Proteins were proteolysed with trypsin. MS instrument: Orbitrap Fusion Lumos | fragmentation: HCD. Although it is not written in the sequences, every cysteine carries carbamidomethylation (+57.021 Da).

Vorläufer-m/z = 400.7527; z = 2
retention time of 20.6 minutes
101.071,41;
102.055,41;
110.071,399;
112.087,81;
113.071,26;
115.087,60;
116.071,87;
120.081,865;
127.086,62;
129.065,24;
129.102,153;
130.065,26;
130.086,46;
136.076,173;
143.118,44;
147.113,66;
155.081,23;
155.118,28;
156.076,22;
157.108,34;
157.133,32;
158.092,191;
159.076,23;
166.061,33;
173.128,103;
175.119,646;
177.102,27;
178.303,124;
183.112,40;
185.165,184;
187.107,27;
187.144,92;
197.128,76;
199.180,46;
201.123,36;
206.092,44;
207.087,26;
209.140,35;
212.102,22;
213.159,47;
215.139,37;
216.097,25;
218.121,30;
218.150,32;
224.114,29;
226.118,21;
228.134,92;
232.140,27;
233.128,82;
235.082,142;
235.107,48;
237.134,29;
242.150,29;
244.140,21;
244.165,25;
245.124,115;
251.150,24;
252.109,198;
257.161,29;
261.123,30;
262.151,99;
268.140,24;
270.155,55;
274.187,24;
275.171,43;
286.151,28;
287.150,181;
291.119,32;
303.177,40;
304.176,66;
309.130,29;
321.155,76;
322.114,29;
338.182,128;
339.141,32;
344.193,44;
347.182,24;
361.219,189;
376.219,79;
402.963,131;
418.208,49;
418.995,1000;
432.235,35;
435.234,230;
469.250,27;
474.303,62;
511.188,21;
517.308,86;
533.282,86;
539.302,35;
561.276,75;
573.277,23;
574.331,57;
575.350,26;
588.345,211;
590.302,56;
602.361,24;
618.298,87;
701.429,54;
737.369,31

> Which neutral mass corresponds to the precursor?
The value is 799.491 Da, the product of (m/z − 1.00728) and 2.

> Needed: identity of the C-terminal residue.
Residue: arginine (R).

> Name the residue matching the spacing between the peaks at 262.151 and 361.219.
Taking the difference yields 99.068, in agreement with valine (V), residue mass 99.068.

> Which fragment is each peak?
175.119 y1, 262.151 y2, 361.219 y3, 517.308 y5, 588.345 y6, 701.429 y7, 213.159 b2, 157.108 y1-18, 158.092 y1-17, 244.140 y2-18, 245.124 y2-17, 344.193 y3-17, 185.165 a2, 228.134 int(AGV), 242.150 int(LAG), 112.087 R-17 immonium

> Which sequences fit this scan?
VLAGVVSR
Match confidence: secure, 99%

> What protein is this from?
limulus clotting factor C (O3P69_007129, A0AAW0V1H3), residues 358 to 365; it is shared, with other genes numbering 1.

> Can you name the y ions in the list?
y1, y2, y3, y5, y6 and y7.

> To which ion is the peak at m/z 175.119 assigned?
The signal at m/z 175.119 corresponds to y1, namely the last residue (R), charge 1+.